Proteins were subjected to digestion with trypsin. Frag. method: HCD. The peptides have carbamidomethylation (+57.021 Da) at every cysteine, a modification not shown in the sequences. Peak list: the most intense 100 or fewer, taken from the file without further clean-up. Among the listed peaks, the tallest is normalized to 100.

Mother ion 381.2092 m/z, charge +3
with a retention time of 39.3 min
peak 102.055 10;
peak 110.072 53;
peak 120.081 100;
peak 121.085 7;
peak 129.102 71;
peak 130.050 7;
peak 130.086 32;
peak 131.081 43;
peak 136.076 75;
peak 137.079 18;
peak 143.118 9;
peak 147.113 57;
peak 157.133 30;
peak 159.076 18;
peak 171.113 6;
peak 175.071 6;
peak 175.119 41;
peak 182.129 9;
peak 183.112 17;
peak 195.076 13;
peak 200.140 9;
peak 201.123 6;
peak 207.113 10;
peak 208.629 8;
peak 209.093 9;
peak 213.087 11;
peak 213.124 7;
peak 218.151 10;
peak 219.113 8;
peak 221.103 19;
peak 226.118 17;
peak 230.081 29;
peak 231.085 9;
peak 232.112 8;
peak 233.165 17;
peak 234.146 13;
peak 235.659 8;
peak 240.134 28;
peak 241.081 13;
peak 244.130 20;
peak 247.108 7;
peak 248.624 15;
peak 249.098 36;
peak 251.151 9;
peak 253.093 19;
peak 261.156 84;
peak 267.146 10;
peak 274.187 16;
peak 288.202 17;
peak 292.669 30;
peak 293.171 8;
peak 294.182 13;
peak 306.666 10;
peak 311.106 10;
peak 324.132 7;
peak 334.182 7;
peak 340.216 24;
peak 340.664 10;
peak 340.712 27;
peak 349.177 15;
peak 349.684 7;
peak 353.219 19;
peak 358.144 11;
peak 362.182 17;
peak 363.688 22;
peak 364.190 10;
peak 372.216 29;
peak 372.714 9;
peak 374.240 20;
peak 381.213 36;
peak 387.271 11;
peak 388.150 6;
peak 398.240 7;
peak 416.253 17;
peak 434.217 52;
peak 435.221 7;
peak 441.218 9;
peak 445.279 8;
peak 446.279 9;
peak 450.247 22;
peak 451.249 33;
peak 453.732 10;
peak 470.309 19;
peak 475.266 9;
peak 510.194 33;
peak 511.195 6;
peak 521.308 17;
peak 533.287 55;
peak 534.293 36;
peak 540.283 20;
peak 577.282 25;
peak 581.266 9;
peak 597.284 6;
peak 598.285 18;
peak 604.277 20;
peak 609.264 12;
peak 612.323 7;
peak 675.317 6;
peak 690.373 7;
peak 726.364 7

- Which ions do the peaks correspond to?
  110.072 → immonium H
129.102 → y1-H2O
130.086 → y1-NH3
147.113 → y1
200.140 → y2-H2O
201.123 → y2-NH3
208.629 → y4++
218.151 → y2
221.103 → a2
249.098 → b2
306.666 → b5++
334.182 → y6++
362.182 → b3
363.688 → b6++
364.190 → b6++ 13C
398.240 → y4-H2O
416.253 → y4
453.732 → b8-H2O++
475.266 → b4
612.323 → b5
726.364 → b6

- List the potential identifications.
  [Gln->pyro-Glu]-QHILHNPTAK
Posterior probability: 99%

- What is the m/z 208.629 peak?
  That's y4++ at m/z 208.629, in other words the last 4 residues (PTAK), charge 2+.

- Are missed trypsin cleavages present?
  There are none.

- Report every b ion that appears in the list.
  b2, b3, b4, b5 and b6.